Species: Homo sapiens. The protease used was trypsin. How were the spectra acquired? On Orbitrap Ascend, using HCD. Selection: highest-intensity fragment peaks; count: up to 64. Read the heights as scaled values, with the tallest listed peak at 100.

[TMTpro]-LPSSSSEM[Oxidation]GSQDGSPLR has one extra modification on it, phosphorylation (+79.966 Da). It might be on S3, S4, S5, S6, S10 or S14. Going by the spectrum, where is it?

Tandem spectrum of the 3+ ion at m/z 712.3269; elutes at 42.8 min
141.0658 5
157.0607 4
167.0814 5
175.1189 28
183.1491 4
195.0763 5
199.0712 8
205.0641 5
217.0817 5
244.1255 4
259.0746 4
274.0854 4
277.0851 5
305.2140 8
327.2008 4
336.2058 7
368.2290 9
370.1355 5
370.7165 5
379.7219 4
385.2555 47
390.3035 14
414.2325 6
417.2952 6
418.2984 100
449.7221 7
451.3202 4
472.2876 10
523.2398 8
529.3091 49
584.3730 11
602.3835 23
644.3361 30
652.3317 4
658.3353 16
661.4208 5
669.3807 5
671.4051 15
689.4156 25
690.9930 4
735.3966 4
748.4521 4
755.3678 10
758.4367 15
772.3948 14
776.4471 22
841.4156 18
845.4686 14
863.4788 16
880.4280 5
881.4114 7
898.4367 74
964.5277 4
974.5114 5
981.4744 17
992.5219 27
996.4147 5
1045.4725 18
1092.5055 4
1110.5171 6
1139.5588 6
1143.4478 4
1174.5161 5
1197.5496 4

The modification is located at S10, i.e. [TMTpro]-LPSSSSEM[Oxidation]GS[Phospho]QDGSPLR. Supporting ion data: b6 at 863.4788, b7 at 992.5219 and b8 at 1139.5588. Fit: S10, not S6. Placement on S10 fits y5 at 529.3091, y6 at 644.3361 and y7 at 772.3948; placement on S14 does not. A fit to b5 at 776.4471, b6 at 863.4788 and b7 at 992.5219 is obtained with S10 and not with S5.

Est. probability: 0.99
Fragment assignments:
| m/z | ion |
|---|---|
| 175.1189 | y1 |
| 199.0712 | int. SE-18 |
| 205.0641 | int. M[Oxidation]G |
| 217.0817 | int. SE |
| 259.0746 | int. EM[Oxidation]-18 |
| 277.0851 | int. EM[Oxidation] |
| 305.2140 | whole tag |
| 368.2290 | y3-17 |
| 385.2555 | y3 |
| 390.3035 | a1 |
| 418.2984 | b1 |
| 449.7221 | y9-98^2+ |
| 472.2876 | y4 |
| 523.2398 | y10-98^2+ |
| 529.3091 | y5 |
| 584.3730 | b3-18 |
| 602.3835 | b3 |
| 644.3361 | y6 |
| 661.4208 | a4 |
| 671.4051 | b4-18 |
| 689.4156 | b4 |
| 690.9930 | precursor-64^3+ |
| 748.4521 | a5 |
| 755.3678 | y7-17 |
| 758.4367 | b5-18 |
| 772.3948 | y7 |
| 776.4471 | b5 |
| 841.4156 | y8-98 |
| 845.4686 | b6-18 |
| 863.4788 | b6 |
| 898.4367 | y9-98 |
| 964.5277 | a7 |
| 974.5114 | b7-18 |
| 992.5219 | b7 |
| 996.4147 | y9 |
| 1045.4725 | y10-98 |
| 1139.5588 | b8 |
| 1143.4478 | y10 |
| 1174.5161 | y11-98 |